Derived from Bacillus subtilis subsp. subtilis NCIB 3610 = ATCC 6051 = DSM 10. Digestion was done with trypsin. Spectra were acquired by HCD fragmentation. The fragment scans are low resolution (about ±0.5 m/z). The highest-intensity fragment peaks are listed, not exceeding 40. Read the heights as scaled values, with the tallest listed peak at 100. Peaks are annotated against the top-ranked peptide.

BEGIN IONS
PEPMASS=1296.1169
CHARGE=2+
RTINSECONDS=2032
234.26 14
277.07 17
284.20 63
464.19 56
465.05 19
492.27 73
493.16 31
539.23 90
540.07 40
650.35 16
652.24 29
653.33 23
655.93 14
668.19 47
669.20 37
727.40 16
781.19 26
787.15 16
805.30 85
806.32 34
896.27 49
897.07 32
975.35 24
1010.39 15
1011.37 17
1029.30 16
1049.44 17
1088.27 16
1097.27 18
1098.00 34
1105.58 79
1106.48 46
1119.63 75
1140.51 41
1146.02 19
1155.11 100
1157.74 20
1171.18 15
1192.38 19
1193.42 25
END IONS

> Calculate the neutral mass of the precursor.
2590.219 Da, where the mass equals 2 times (m/z − 1.00728).

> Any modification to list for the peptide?
Yes, this peptide has carbamidomethylation on C6.

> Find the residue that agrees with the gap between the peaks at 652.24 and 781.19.
The match is glutamate (E): gap 128.95, residue mass 129.04.

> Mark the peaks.
y2 +SK 234.26, y5 +GTF 539.23, y6 +E 668.19, y7 +H 805.30, y11 1105.58, b3 +AIV 284.20, b5 +AH 492.27, b6 +C(+57.02) 652.24, b7 +E 781.19, b8 +D 896.27, b9 +N 1010.39, b10 +S 1097.27, b11-H2O 1192.38, b11-NH3 1193.42, a5 or y4-H2O 464.19, b5 isotope 493.16, y5 isotope 540.07, y7 isotope 806.32, y11 isotope 1106.48

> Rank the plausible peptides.
AIVAHC(+57.02)EDNSLIYGGSVHEGTFSK [0.99]

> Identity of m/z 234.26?
m/z 234.26: y2, the last 2 residues (SK), charge 1+.

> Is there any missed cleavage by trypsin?
It has none.

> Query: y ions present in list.
y2, y5, y6, y7 and y11.

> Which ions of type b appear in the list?
b3, b5, b6, b7, b8, b9 and b10.